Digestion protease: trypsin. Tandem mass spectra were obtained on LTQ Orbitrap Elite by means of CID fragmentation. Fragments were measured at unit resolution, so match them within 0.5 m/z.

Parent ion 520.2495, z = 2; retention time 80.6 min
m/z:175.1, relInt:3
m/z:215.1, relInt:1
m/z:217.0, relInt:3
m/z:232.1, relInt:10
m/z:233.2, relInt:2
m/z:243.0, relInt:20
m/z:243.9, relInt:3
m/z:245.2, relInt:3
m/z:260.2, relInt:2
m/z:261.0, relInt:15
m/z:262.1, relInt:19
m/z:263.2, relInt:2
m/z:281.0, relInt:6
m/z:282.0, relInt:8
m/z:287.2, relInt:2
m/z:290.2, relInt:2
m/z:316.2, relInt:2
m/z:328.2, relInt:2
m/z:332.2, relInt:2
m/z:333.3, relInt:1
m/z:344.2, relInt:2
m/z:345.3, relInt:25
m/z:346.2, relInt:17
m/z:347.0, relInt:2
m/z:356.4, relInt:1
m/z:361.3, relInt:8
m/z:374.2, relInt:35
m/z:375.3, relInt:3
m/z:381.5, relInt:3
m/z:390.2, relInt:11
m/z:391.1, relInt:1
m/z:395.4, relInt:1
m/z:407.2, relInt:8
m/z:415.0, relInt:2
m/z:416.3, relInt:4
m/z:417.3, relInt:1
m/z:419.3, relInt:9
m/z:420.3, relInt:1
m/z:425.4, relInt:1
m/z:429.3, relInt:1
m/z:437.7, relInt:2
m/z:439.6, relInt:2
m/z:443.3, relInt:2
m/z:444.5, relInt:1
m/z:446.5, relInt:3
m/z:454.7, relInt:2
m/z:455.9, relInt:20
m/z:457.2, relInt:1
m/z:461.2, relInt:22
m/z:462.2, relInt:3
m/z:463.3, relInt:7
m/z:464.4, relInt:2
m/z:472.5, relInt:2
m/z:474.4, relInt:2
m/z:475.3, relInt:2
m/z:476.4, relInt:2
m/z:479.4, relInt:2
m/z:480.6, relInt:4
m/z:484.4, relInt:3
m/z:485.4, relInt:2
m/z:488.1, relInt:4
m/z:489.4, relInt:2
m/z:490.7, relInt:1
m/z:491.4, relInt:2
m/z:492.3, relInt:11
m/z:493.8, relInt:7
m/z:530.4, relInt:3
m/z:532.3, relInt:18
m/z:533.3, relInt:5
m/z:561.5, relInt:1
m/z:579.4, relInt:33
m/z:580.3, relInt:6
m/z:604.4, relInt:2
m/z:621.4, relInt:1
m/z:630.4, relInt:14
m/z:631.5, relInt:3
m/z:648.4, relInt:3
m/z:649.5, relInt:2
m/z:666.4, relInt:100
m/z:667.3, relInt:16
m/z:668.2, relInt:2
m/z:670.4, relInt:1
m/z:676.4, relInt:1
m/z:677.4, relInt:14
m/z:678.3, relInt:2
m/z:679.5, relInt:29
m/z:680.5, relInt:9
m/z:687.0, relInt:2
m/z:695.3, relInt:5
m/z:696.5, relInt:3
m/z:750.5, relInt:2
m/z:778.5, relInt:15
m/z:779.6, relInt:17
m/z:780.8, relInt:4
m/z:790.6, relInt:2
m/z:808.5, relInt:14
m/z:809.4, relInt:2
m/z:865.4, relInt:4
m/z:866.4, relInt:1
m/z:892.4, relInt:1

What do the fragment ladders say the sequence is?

Precursor m/z = 520.2495, charge = 2+, neutral mass = 1038.484 Da.

Start at 19.018 (water plus a proton) and follow the y series from the C-terminus:
y2 232.1: +213.1 = a gap that fits G + R, or N + V (order open)
y3 345.3: +113.2 = L/I
y4 492.3: +147.0 = tentatively F, or M(+15.99)
y5 579.4: +87.1 = S
y6 666.4: +87.0 = S
y7 779.6: +113.2 = L/I
Taking the last y ion from MH+ leaves 259.9 = a gap that fits E + M, or F + L/I, or L/I + M(+15.99), or P + Y (order open)

b ladder, starting at 1.007 for a proton, read from the N-terminus:
b2 261.0: +260.0 = a gap that fits E + M, or F + L/I, or L/I + M(+15.99), or P + Y (order open)
b3 374.2: +113.2 = L/I
b4 461.2: +87.0 = S
b ion 695.3: +234.1 = an unassigned stretch
b ion 808.5: +113.2 = L/I
b ion 865.4: +56.9 = G
From the last b ion up to MH+ less water: 156.1 = R

Result: (260.0 Da)LSS(147.0 Da)LGR, incomplete where a mass is shown. L stands for leucine or isoleucine, which have the same mass.

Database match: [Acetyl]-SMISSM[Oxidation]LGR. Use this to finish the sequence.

260.0: [Acetyl]-SM, 260.083 by calculation
147.0: M[Oxidation], 147.035 by calculation
The peptide's calculated mass is 1038.484 Da.

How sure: near certain, 99%
Explained peaks: {"232.1": "y2", "243.0": "b2-H2O", "261.0": "b2", "290.2": "y5++", "345.3": "y3", "374.2": "b3", "375.3": "b3 isotope", "390.2": "y7++", "455.9": "y8++", "461.2": "b4", "462.2": "b4 isotope", "492.3": "y4", "530.4": "b5-H2O", "579.4": "y5", "580.3": "y5 isotope", "648.4": "y6-H2O", "666.4": "y6", "667.3": "y6 isotope", "677.4": "b6-H2O", "678.3": "b6-H2O isotope", "695.3": "b6", "696.5": "b6 isotope", "779.6": "y7", "808.5": "b7", "809.4": "b7 isotope", "865.4": "b8", "866.4": "b8 isotope"}